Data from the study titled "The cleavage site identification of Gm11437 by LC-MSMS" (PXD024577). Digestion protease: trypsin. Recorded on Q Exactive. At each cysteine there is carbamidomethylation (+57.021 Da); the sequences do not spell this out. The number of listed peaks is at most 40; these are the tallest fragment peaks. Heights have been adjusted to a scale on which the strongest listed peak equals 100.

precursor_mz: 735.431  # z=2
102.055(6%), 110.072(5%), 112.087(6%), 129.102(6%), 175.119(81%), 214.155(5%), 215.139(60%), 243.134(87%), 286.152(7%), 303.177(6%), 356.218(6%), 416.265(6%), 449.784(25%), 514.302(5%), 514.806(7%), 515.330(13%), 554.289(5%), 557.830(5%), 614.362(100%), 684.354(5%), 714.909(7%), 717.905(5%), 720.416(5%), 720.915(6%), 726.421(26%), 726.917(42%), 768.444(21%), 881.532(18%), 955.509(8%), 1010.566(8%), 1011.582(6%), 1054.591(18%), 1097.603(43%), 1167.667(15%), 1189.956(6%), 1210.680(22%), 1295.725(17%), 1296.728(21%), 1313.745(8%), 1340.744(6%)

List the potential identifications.
IEISELNRVIQR
Assignment confidence: 0.99
Could also be: nothing close

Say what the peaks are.
imm(E): 102.055
imm(R-NH3): 112.087
y1: 175.119
a2: 215.139
b2: 243.134
y2-NH3: 286.152
y2: 303.177
b3: 356.218
y3: 416.265
y7++: 449.784
y8++: 514.302
y4: 515.330
b5-H2O: 554.289
y9++: 557.830
y10++: 614.362
parent-H2O++: 726.421
parent-NH3++: 726.917
y6-NH3: 768.444
y7-NH3: 881.532
b8: 955.509
y8-NH3: 1010.566
b9: 1054.591
y9-NH3: 1097.603
b10: 1167.667
y10-NH3: 1210.680
b11: 1295.725
b11 iso1: 1296.728

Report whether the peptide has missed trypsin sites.
1 (after R8).

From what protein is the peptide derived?
Keratin, type II cytoskeletal 2 epidermal (KRT2, P35908, Homo sapiens), residues 394 to 405 (shared; other genes: 1).

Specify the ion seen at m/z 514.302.
The identity of the m/z 514.302 peak is y8++: the last 8 residues (ELNRVIQR), charge 2+.